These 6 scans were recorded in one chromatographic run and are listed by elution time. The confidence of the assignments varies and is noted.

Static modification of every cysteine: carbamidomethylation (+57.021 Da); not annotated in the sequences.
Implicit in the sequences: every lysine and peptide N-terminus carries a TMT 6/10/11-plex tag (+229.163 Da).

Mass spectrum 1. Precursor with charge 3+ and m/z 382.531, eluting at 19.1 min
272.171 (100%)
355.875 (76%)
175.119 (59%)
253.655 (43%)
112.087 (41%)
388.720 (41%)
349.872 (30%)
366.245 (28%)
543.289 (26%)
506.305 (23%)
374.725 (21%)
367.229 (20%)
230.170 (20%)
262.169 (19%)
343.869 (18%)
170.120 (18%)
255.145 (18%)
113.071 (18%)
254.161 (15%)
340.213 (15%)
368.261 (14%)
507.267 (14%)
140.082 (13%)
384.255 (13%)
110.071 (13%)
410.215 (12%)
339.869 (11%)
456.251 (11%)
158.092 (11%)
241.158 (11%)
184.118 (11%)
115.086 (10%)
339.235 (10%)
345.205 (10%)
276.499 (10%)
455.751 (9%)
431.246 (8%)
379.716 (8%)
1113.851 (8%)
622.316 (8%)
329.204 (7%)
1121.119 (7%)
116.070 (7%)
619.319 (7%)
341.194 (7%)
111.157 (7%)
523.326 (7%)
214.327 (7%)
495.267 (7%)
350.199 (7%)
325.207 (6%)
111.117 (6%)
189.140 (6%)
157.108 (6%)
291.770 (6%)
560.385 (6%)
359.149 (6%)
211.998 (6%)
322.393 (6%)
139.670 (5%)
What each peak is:
175.12: y1 +R
272.17: y2 +P
367.23: b1 +H
184.12: b1 2+
523.33: b2 +R
262.17: b2 2+
157.11: y1-H2O
158.09: y1-NH3
254.16: y2-H2O
255.15: y2-NH3
341.19: y3-H3PO4
506.31: b2-NH3
253.66: b2-NH3 2+
345.21: b4-H2O 2+
388.72: b5-H3PO4 2+
339.24: a1
349.87: parent-H3PO4 3+
110.07: immonium H
112.09: immonium R-NH3
230.17: whole tag
Proposed peptide: HRPSS(ph)PR (prob. 0.90)

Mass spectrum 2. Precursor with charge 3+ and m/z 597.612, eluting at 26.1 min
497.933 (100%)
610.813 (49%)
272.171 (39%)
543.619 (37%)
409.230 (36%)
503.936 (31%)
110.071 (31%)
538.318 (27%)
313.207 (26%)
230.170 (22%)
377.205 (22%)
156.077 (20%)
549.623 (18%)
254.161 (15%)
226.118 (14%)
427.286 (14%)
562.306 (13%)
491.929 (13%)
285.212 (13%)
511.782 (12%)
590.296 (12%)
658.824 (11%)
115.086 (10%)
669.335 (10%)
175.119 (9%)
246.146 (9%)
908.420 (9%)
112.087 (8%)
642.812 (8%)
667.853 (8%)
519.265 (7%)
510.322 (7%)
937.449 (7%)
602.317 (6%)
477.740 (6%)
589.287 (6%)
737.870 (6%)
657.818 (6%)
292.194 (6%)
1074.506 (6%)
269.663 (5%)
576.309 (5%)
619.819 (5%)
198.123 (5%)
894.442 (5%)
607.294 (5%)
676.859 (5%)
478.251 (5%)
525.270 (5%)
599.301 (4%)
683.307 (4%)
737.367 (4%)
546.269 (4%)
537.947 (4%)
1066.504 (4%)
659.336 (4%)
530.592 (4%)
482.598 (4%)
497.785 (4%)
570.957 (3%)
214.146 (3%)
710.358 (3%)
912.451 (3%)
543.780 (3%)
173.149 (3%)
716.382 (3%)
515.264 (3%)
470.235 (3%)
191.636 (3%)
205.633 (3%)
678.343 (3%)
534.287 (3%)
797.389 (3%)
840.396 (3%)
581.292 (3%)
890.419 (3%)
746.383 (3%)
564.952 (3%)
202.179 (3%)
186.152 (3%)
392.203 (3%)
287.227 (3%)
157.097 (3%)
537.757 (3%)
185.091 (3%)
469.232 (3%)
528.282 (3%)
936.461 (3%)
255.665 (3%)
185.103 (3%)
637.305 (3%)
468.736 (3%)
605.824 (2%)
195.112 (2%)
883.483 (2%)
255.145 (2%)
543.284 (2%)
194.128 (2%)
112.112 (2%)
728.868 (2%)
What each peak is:
156.08: y1 +H
409.23: y3 +PR
377.21: b1 +M(ox)
602.32: b3 +PQ
543.78: b8 2+
392.20: y3-NH3
478.25: y4-H3PO4
607.29: y5-H3PO4
546.27: y10-H3PO4 2+
658.82: y12-H3PO4 2+
538.32: b3-CH4SO
912.45: b7-H2O
599.30: b9-H2O 2+
642.81: b10-H3PO4 2+
564.95: parent-H3PO4 3+
110.07: immonium H
112.09: immonium R-NH3
230.17: whole tag
Proposed peptide: M(ox)PQPSSGRES(ph)PRH (prob. 0.99)

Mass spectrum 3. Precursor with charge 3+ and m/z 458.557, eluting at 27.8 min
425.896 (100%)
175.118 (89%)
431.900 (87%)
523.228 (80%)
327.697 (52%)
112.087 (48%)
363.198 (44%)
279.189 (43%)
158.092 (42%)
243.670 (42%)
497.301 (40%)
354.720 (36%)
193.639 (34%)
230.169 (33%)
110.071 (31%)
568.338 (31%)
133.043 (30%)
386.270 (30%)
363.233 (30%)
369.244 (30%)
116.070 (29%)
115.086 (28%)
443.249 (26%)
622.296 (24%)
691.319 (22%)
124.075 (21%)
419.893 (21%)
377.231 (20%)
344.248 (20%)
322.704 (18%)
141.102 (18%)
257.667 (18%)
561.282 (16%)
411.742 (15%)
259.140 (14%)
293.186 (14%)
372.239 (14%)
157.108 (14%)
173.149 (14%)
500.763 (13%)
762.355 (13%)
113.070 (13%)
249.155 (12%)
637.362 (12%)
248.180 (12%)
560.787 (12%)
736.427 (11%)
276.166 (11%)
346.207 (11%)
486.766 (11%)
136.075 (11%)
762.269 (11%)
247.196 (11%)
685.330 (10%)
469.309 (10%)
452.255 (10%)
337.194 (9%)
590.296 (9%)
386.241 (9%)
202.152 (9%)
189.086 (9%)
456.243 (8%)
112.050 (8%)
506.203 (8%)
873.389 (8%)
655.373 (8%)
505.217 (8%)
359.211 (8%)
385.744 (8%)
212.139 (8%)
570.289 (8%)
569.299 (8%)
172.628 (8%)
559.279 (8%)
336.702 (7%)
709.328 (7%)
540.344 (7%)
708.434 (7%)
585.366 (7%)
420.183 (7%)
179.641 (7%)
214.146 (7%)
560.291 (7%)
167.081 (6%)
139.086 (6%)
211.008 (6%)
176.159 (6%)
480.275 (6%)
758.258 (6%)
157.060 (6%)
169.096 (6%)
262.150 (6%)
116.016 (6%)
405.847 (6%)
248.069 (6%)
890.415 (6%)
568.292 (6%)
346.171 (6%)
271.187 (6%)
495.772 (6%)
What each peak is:
175.12: y1 +R
276.17: y2 +T
363.20: y3 +S
523.23: y4 +C
622.30: y5 +V
386.27: b1 +R
193.64: b1 2+
257.67: b2 2+ +Q
585.37: b3 +A
293.19: b3 2+
157.11: y1-H2O
158.09: y1-NH3
259.14: y2-NH3
346.17: y3-NH3
505.22: y4-H2O
506.20: y4-NH3
691.32: y6-H3PO4
762.36: y7-H3PO4
890.42: y8-H3PO4
497.30: b2-NH3
249.16: b2-NH3 2+
568.34: b3-NH3
327.70: b4-H3PO4 2+
377.23: b5-H3PO4 2+
500.76: b7-H3PO4 2+
425.90: parent-H3PO4 3+
189.09: internal ST
248.07: internal CS
112.09: immonium R-NH3
133.04: immonium C(cam)
230.17: whole tag
Proposed peptide: RQAS(ph)VCSTR (prob. 0.99)

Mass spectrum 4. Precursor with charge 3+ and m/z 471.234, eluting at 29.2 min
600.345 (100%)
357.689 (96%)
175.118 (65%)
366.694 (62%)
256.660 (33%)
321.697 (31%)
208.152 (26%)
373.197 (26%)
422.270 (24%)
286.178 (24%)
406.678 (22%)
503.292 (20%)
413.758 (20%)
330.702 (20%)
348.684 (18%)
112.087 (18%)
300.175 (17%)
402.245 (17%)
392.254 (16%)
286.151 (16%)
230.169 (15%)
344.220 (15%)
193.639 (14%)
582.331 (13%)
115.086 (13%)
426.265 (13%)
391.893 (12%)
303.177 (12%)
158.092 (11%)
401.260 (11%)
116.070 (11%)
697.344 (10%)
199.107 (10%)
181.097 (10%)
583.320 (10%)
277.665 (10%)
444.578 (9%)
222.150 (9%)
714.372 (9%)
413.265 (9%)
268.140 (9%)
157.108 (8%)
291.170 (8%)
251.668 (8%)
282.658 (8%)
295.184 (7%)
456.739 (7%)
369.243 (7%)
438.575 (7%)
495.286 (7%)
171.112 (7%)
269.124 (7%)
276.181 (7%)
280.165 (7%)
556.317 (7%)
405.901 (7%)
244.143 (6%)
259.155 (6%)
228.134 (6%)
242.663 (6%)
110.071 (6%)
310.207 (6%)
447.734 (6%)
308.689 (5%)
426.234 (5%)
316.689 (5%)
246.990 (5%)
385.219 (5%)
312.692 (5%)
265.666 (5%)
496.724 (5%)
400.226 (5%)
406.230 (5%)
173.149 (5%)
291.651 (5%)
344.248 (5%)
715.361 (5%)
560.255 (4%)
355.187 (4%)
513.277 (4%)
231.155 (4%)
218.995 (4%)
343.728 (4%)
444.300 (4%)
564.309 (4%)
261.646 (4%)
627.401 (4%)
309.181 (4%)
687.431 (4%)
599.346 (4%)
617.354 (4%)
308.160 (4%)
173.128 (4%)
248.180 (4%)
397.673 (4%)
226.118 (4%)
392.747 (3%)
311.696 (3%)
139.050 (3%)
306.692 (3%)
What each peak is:
175.12: y1 +R
303.18: y2 +Q
402.25: y3 +V
503.29: y4 +T
600.35: y5 +P
193.64: b1 2+ +R
222.15: b2 2+ +G
265.67: b3 2+ +S
406.68: b5 2+ +S(ph)D
157.11: y1-H2O
158.09: y1-NH3
286.15: y2-NH3
385.22: y3-NH3
582.33: y5-H2O
583.32: y5-NH3
426.27: b2-NH3
256.66: b3-H2O 2+
599.35: b4-H3PO4
300.18: b4-H3PO4 2+
714.37: b5-H3PO4
357.69: b5-H3PO4 2+
397.67: b5-H2O 2+
456.74: b7-H3PO4 2+
496.72: b7-H2O 2+
438.58: parent-H3PO4 3+
171.11: internal PT-CO
181.10: internal PT-H2O
199.11: internal PT
228.13: internal VQ
426.23: internal PTVQ
112.09: immonium R-NH3
230.17: whole tag
Proposed peptide: RGSS(ph)DPTVQR (prob. 0.60); alternatively RGS(ph)SDPTVQR (prob. 0.40)

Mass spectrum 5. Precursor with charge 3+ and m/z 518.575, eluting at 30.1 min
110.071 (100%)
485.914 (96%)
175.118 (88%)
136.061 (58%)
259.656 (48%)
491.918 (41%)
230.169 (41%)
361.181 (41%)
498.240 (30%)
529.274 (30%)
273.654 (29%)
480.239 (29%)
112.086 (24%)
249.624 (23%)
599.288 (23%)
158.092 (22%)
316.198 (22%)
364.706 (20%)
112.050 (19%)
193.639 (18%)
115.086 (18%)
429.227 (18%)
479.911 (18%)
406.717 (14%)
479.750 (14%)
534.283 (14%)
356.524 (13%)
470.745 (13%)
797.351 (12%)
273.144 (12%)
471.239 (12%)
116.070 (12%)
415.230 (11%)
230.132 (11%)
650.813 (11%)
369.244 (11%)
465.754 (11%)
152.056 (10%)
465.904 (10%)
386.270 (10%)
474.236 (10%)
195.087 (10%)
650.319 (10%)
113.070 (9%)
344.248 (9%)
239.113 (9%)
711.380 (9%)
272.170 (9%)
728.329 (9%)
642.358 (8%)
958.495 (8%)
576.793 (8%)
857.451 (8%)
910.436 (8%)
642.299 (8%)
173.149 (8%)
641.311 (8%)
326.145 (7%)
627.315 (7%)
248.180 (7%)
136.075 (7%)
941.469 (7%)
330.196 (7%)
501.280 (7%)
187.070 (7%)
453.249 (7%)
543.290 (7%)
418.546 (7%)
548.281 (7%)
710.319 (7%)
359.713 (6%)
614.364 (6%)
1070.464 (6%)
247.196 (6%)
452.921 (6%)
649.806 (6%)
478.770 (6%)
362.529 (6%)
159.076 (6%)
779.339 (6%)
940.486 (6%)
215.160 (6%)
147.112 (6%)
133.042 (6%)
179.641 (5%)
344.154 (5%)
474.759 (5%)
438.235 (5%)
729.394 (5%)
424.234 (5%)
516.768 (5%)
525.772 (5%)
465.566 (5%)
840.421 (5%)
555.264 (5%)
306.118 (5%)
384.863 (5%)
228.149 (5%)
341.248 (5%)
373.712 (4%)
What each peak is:
175.12: y1 +R
361.18: y3 +GE
498.24: y4 +H
249.62: y4 2+
599.29: y5 +T
728.33: y6 +E
386.27: b1 +R
193.64: b1 2+
273.65: b2 2+ +C
330.20: b3 2+ +L
158.09: y1-NH3
344.15: y3-NH3
710.32: y6-H2O
797.35: y7-H3PO4
910.44: y8-H3PO4
1070.46: y9-H3PO4
529.27: b2-NH3
642.36: b3-NH3
364.71: b4-H3PO4 2+
857.45: b5-H3PO4
429.23: b5-H3PO4 2+
958.50: b6-H3PO4
479.75: b6-H3PO4 2+
548.28: b7-H3PO4 2+
576.79: b8-H3PO4 2+
641.31: b9-H3PO4 2+
485.91: parent-H3PO4 3+
159.08: internal GE-CO
187.07: internal GE
195.09: internal HG
239.11: internal TH
110.07: immonium H
112.09: immonium R-NH3
133.04: immonium C(cam)
230.17: whole tag
Proposed peptide: RCLS(ph)ETHGER (prob. 0.99)

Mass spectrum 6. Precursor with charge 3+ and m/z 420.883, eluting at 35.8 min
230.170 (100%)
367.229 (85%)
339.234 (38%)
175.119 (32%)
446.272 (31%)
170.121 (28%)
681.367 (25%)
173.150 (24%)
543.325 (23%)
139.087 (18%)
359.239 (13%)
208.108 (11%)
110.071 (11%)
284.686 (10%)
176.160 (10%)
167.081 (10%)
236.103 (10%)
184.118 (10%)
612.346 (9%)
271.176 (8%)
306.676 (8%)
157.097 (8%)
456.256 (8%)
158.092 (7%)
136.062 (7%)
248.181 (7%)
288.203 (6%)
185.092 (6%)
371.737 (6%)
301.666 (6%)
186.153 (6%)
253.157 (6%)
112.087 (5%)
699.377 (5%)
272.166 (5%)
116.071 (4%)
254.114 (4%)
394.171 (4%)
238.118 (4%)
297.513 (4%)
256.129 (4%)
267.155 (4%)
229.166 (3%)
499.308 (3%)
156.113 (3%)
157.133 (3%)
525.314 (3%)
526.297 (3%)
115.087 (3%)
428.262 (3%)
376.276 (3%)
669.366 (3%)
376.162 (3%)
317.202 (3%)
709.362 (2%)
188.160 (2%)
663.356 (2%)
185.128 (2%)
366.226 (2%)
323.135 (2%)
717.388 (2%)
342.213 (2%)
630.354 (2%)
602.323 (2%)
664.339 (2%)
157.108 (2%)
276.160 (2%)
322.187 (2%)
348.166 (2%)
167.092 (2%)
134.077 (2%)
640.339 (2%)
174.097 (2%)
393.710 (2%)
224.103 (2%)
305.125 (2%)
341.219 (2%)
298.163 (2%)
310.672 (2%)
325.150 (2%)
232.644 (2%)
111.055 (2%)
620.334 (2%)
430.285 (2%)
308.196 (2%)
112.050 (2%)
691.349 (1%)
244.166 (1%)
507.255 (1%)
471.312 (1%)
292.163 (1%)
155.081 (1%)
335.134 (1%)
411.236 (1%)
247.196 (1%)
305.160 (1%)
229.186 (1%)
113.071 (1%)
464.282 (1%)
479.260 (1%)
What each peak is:
175.12: y1 +R
288.20: y2 +L
359.24: y3 +A
446.27: y4 +S
543.33: y5 +P
272.17: y5 2+
367.23: b1 +H
184.12: b1 2+
464.28: b2 +P
232.64: b2 2+
276.16: b3 2+ +S
157.11: y1-H2O
158.09: y1-NH3
271.18: y2-NH3
342.21: y3-NH3
428.26: y4-H2O
525.31: y5-H2O
526.30: y5-NH3
612.35: y6-H3PO4
306.68: y6-H3PO4 2+
699.38: y7-H3PO4
267.16: b3-H2O 2+
620.33: b4-H3PO4
310.67: b4-H3PO4 2+
717.39: b5-H3PO4
339.23: a1
157.10: internal PS-CO
157.13: internal AL-CO
167.08: internal PS-H2O
185.09: internal PS
185.13: internal AL
238.12: internal PSA-H2O
256.13: internal PSA
110.07: immonium H
112.09: immonium R-NH3
230.17: whole tag
Proposed peptide: HPSS(ph)PSALR (prob. 0.70); alternatively HPS(ph)SPSALR (prob. 0.25)

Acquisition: Taxon: Homo sapiens. For digestion, trypsin was used. Instrument | Q Exactive.